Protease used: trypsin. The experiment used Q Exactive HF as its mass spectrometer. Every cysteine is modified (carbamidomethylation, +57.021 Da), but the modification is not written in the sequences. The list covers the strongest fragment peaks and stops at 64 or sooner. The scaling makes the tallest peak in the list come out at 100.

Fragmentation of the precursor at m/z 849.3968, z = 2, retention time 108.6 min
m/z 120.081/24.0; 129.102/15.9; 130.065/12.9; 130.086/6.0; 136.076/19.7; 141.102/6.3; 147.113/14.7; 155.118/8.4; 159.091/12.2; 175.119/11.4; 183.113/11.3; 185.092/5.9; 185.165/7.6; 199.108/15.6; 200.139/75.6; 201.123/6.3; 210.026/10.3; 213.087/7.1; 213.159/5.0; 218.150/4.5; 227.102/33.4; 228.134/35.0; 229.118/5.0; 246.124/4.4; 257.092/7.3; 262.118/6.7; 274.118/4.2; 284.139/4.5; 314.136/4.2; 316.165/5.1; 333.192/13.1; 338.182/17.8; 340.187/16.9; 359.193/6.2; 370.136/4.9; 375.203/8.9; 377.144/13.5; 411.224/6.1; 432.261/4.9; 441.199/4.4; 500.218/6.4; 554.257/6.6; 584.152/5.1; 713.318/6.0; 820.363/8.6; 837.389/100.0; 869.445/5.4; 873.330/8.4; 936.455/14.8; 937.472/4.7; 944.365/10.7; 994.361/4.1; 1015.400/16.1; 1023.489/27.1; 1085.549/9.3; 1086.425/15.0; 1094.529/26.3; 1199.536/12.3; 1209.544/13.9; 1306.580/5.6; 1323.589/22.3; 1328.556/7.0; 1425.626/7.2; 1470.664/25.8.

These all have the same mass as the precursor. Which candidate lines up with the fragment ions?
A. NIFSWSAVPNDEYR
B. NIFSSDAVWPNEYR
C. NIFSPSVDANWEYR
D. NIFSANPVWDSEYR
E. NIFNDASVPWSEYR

E, peptide NIFNDASVPWSEYR.

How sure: 99%
Annotation: 837.389: y6, 200.139: a2, 228.134: b2, 1023.489: y8, 1094.529: y9, 1470.664: y12, 120.081: immonium F, 1323.589: y11, 136.076: immonium Y, 338.182: y2, 936.455: y7, 1209.544: y10, 377.144: FND internal, 159.091: immonium W, 175.119: y1, 375.203: b3, 820.363: y6-NH3, 262.118: FN internal, 554.257: y4, 500.218: PWSE internal, 1306.580: y11-NH3, 284.139: PW internal, 246.124: WS-CO internal, 274.118: WS internal